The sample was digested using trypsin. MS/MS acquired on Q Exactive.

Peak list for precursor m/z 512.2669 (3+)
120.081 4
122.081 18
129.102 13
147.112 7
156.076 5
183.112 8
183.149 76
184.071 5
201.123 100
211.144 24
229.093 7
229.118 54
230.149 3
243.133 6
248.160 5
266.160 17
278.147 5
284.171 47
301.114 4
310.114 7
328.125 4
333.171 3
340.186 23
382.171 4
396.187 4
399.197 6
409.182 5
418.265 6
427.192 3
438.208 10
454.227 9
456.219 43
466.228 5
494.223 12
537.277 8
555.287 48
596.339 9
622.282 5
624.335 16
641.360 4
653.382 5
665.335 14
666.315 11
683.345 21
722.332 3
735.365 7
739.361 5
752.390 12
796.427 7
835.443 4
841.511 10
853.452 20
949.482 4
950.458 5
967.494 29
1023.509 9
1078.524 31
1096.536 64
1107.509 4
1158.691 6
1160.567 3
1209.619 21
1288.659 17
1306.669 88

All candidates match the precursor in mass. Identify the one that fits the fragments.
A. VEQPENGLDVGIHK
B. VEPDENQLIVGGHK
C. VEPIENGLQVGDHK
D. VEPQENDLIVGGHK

Answer: C (VEPIENGLQVGDHK). Matched b and y fragment ions: 5 for A, 5 for B, 15 for C and 6 for D.

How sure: 99%
Labelled peaks: y1-H2O (129.102), y1 (147.112), int(PI-CO) (183.149), a2 (201.123), int(PI) (211.144), b2 (229.118), int(IE) (243.133), y2-H2O (266.160), y5++ (278.147), y2 (284.171), int(ENG) (301.114), int(GDH) (310.114), y6-H2O++ (333.171), int(EPI) (340.186), y3-NH3 (382.171), y3 (399.197), int(VGDH) (409.182), y4-H2O (438.208), int(PIEN) (454.227), y4 (456.219), y5-H2O (537.277), y5 (555.287), int(PIENGL) (624.335), y6-H2O (665.335), y6-NH3 (666.315), y6 (683.345), b7-NH3 (722.332), b7 (739.361), y7 (796.427), y8-H2O (835.443), y8 (853.452), y9-H2O (949.482), y9-NH3 (950.458), y9 (967.494), y10-H2O (1078.524), y10 (1096.536), y11 (1209.619), y12-H2O (1288.659), y12 (1306.669)